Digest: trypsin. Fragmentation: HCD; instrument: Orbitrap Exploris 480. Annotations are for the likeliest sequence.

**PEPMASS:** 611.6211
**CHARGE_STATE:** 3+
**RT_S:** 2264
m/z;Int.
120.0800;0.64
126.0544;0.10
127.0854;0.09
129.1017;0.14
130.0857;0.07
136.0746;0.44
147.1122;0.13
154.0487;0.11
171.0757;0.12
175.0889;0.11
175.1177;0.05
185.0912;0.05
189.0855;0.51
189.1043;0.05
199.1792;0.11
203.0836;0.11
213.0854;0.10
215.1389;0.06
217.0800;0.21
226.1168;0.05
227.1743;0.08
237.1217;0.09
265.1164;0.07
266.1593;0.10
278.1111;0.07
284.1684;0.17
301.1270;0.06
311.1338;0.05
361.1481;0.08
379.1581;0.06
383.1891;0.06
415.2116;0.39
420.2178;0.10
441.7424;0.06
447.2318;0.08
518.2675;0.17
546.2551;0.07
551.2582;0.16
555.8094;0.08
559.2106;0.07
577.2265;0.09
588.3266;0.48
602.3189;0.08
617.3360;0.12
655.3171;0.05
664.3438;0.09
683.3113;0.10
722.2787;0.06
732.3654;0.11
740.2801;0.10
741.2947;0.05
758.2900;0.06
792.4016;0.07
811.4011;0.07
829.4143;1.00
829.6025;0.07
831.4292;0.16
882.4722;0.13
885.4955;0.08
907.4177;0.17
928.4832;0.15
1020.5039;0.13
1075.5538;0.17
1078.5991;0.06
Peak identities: 147.1122 [y1] | 284.1684 [y2] | 447.2318 [y3] | 518.2675 [y4] | 617.3360 [y5] | 732.3654 [y6] | 829.4143 [y7] | 415.2116 [y7++] | 928.4832 [y8] | 1075.5538 [y9] | 217.0800 [b2] | 758.2900 [b7] | 129.1017 [y1-H2O] | 130.0857 [y1-NH3] | 266.1593 [y2-H2O] | 811.4011 [y7-H2O] | 577.2265 [b6-H2O] | 740.2801 [b7-H2O] | 189.0855 [a2] | 185.0912 [PD-CO internal] | 213.0854 [PD internal] | 237.1217 [YT-CO internal] | 265.1164 [YT internal] | 278.1111 [GGY internal] | 301.1270 [YH internal] | 379.1581 [GGYT internal] | 383.1891 [PDVA internal] | 546.2551 [PDVAY internal] | 683.3113 [PDVAYH internal] | 120.0800 [imm F] | 136.0746 [imm Y]
Top hit: SEGGYTYFVPDVAYHK
Match confidence: 99%
Alternative assignments: n/a
Molecular formula: C86H117N19O26
Precursor error: -0.1 ppm
Matched intensity: 63%
Backbone bonds with an ion: 10 of 15
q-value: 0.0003
Measured neutral mass: 1831.841 Da
Residues whose order the peaks leave open: S1-E2, G3-Y7